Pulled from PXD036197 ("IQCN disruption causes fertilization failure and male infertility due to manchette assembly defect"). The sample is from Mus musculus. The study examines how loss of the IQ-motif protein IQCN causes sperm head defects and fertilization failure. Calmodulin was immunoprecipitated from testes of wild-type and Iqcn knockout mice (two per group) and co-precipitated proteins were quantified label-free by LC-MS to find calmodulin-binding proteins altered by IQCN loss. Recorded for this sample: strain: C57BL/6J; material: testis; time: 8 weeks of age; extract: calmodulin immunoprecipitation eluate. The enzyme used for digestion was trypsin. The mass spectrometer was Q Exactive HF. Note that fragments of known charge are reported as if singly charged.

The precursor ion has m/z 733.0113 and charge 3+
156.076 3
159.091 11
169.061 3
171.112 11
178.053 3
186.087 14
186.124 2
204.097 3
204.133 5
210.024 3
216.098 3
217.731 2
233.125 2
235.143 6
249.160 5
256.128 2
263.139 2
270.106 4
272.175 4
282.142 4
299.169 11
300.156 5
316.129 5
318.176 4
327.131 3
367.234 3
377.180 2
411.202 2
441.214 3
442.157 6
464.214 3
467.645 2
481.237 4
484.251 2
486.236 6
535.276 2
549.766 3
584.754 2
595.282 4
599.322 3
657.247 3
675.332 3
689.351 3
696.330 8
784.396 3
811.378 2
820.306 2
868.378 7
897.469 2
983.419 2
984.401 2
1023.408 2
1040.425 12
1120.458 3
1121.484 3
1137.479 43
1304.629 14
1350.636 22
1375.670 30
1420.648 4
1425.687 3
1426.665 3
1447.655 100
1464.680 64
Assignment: GLEWIGQIYPGDGDTNYNGK (confidence 0.99)
Modifications: none; Formula: C98H141N25O33; Mass error: -0.1 ppm; Matched intensity: 32%; Bonds covered: 13 of 19; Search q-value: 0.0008
Ion assignments:
- imm(W), 159.091
- b_2, 171.112
- y_2-H2O, 186.124
- y_2, 204.133
- PGD internal, 270.106
- b_3-H2O, 282.142
- IGQ internal, 299.169
- b_3, 300.156
- y_3, 318.176
- PGDG internal, 327.131
- PGDGD internal, 442.157
- y_4-NH3, 464.214
- y_4, 481.237
- b_4, 486.236
- y_5, 595.282
- b_5, 599.322
- y_6, 696.330
- b_7, 784.396
- y_8, 868.378
- y_10-NH3, 1023.408
- y_10, 1040.425
- y_11-NH3, 1120.458
- y_11, 1137.479